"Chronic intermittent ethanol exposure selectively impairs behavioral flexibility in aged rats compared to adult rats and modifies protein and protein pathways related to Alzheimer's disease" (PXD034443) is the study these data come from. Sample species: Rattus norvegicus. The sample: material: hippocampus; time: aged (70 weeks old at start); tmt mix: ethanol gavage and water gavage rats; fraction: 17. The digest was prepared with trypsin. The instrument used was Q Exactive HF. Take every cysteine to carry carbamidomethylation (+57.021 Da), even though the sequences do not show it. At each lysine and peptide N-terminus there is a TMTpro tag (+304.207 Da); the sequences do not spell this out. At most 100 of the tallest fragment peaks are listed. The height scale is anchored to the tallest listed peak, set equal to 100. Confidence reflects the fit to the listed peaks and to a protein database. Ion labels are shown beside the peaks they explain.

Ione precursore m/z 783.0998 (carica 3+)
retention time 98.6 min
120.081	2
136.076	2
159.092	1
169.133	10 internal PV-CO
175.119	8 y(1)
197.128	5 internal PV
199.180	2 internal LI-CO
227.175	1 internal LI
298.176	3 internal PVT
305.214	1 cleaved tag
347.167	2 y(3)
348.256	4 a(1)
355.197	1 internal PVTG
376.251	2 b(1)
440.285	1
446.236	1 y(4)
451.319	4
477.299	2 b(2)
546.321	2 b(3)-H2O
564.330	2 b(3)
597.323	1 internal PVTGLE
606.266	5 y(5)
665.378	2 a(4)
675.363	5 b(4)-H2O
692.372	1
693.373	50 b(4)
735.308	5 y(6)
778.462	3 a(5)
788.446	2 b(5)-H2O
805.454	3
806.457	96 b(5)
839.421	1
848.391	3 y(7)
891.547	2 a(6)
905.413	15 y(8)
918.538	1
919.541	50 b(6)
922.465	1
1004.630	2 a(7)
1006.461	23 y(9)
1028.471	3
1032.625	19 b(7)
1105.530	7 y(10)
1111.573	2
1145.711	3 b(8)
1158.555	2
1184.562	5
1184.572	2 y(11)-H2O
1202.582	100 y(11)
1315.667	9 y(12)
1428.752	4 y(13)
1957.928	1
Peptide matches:
1. ATSELILLPVTGLECVGDR	0.99
PTMs: only the fixed ones
Molecular formula: C96[13C]7H176N24[15N]2O33S
Calculated mass: 2346.2789 Da
Explained intensity: 94%
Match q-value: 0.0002
Protein match: tRNA (34-2'-O)-methyltransferase regulator WDR6 (Wdr6, Q5XFW6)
Position in protein: 12-30
Species: Rattus norvegicus
Stretches of unproven order: G17-D18